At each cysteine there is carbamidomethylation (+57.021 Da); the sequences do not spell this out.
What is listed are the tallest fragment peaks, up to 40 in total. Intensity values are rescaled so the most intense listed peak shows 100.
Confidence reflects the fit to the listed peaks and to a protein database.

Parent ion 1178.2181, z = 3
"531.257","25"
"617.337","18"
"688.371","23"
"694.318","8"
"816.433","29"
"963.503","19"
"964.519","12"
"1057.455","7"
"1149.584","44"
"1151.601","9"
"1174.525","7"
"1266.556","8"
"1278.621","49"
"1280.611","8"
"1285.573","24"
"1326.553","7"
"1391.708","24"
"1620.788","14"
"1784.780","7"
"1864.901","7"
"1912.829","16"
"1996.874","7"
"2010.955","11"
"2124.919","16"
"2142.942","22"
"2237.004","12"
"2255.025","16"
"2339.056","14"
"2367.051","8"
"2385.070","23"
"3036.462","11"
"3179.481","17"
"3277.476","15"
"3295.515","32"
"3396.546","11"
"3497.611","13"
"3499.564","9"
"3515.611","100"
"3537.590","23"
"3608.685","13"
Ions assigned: 617.34 [y6], 688.37 [y7], 816.43 [y8], 963.50 [y9], 1057.46 [b10], 1149.58 [y10], 1266.56 [b12-H2O], 1278.62 [y11], 1285.57 [b22²⁺], 1391.71 [y12], 1912.83 [b17], 1996.87 [b18-NH3], 2010.96 [y17], 2124.92 [b19-NH3], 2237.00 [b20-H2O], 2255.03 [b20], 2367.05 [b21-NH3], 3179.48 [y28], 3277.48 [y29-NH3]
Candidate: HTDGSSETIELNHTFNETQIEWFQAGSALNR
Estimated probability: 90%
Modifications: none
Monoisotopic mass: 3531.6291 Da
Error: +1.0 ppm
Matched intensity: 49%
Bond coverage: 11 of 30
Protein: Aconitate hydratase, mitochondrial (aco2, Q6PEI6)
Protein positions: 746-776
Organism: Danio rerio
Precursor neutral mass: 3531.632 Da

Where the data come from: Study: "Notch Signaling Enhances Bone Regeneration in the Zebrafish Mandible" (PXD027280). In terms of species, the sample is from Danio rerio. Experimental condition: material: regenerating mandible tissue. For digestion, trypsin was used. Recorded on Q Exactive HF. The peak lists were processed by MaxQuant, which moves fragments of known charge to their 1+ m/z.